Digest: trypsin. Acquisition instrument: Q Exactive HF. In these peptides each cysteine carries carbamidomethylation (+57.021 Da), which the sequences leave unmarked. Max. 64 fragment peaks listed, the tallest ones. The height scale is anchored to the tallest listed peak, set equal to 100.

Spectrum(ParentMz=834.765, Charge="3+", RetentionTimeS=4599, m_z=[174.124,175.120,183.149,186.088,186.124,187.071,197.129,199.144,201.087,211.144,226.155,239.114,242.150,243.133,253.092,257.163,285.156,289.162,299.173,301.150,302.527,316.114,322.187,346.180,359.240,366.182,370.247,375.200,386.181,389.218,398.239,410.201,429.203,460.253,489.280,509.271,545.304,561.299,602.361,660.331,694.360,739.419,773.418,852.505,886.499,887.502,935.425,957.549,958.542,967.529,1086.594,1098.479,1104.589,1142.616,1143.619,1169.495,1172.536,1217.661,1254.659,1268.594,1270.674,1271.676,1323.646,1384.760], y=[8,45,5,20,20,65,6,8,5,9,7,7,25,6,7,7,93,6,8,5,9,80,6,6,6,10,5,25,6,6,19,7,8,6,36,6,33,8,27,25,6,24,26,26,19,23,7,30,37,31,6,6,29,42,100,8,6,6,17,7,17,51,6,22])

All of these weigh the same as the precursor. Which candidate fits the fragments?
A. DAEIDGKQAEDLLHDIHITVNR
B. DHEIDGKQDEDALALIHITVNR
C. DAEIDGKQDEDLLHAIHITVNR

The peptide is DAEIDGKQAEDLLHDIHITVNR (A). How many b and y ions does each candidate match? 12 for A, 7 for B and 9 for C.

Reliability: probable
Peak annotations: y1 = 175.120, b2 = 187.071, y2 = 289.162, int DGK = 301.150, b3 = 316.114, b4 = 429.203, y4 = 489.280, y5 = 602.361, y6 = 739.419, y7 = 852.505, y8 = 967.529, y9-H2O = 1086.594, y9 = 1104.589, y10 = 1217.661
Probably co-isolated: VGQLQGQALLDGLAER, 2+, precursor 834.46. Ions: b3 = 285.156, y3 = 375.200, b4 = 398.239, y5 = 545.304, y6 = 660.331, y7 = 773.418, y8 = 886.499, y11 = 1142.616, y12 = 1270.674